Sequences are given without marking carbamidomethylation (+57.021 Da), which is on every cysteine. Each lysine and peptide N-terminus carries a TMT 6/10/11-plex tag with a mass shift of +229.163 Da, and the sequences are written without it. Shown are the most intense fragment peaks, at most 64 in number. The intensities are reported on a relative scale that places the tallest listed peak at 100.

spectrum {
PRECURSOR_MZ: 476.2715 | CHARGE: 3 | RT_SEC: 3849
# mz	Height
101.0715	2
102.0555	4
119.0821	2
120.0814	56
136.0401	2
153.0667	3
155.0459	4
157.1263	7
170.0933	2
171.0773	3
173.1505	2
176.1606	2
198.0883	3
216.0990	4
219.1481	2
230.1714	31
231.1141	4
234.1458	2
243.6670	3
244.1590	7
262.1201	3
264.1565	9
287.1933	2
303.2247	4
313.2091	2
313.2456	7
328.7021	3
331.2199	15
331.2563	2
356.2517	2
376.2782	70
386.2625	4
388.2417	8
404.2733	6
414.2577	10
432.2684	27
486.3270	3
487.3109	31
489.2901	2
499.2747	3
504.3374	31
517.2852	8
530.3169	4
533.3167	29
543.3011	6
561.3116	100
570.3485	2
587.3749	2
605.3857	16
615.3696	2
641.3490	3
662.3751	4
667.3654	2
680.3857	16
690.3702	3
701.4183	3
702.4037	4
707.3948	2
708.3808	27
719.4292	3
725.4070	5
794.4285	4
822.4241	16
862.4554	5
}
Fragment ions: y(1) +K 376.2782, y(2) +Q 504.3374, y(3) +T 605.3857, y(4) +N 719.4292, b(1) +T 331.2199, b(2) +T 432.2684, b(3) +E 561.3116, b(4) +F 708.3808, b(5) +N 822.4241, y(2)-H2O 486.3270, y(2)-NH3 487.3109, y(2)-NH3²⁺ 244.1590, y(3)-H2O 587.3749, y(4)-H2O 701.4183, y(4)-NH3 702.4037, b(2)-H2O 414.2577, b(3)-H2O 543.3011, b(4)-H2O 690.3702, a(1) 303.2247, a(2) 404.2733, a(3) 533.3167, a(4) 680.3857, a(5) 794.4285, internal NT-H2O 198.0883, internal NT 216.0990, internal FN 262.1201, Q immonium 101.0715, E immonium 102.0555, F immonium 120.0814, cleaved tag 230.1714
Plausible peptides:
1) TTEFNTQK	99%
Intensity explained: 82%; Cleavages seen: 7 of 7; Protein: Flagellin (Dhaf_4189, B8FTV4); Protein positions: 127-134; Taxon: Desulfitobacterium hafniense; Cleavage: one end was not made by the enzyme; Order not shown by the fragments: none

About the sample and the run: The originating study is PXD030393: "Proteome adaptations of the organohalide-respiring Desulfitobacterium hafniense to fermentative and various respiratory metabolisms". Species of origin: Desulfitobacterium hafniense DCB-2. Conditions of this sample: strain: DCB-2; material: cells; extract: OFF-Gel peptide fraction; fraction: 06. Peptides were produced with trypsin as the protease. Precursors were fragmented using HCD; instrument: Orbitrap Fusion Lumos.